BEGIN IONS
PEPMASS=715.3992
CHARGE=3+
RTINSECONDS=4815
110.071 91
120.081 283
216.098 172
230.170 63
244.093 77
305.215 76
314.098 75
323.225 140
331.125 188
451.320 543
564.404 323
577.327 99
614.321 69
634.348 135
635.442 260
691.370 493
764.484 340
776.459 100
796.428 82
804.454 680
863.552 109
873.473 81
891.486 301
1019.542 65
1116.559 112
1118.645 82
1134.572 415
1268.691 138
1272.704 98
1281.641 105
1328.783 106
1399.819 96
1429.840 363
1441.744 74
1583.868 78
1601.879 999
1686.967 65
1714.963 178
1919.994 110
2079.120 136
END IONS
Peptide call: (+304.21)-GSQGGLSQDFVEALK(+304.21)
Confidence: firm
PTMs: a TMTpro tag on the N-terminus and a TMTpro tag on K15; Calculated monoisotopic mass: 2143.1770 Da; Error: -0.6 ppm; Explained intensity: 62%; Bonds covered: 12 of 14; Precursor neutral mass: 2143.176 Da
Assignments: y1 +K(+304.21) at 451.32 | y2 +L at 564.40 | y3 +A at 635.44 | y4 +E at 764.48 | y5 +V at 863.55 | b3 +(+304.21)-GSQ at 577.33 | b4 +G at 634.35 | b5 +G at 691.37 | b6 +L at 804.45 | b7 +S at 891.49 | b8 +Q at 1019.54 | b9 +D at 1134.57 | b10 +F at 1281.64 | b7-H2O at 873.47 | b9-H2O at 1116.56 | a6 at 776.46 | int. SQ at 216.10 | int. QD at 244.09 | int. SQD at 331.13 | imm F at 120.08 | tag ion at 305.22

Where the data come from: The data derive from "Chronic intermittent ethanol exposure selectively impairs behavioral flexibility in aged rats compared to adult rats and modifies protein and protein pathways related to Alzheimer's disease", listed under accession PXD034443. The origin of the sample is Rattus norvegicus. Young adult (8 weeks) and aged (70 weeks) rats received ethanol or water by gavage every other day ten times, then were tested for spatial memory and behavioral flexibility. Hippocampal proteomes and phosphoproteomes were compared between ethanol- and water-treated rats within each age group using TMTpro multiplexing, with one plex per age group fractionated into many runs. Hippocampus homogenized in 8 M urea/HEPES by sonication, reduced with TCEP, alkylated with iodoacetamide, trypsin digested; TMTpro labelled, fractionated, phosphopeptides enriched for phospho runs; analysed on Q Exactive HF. Peptides were generated by digestion with trypsin. Spectra from Q Exactive HF.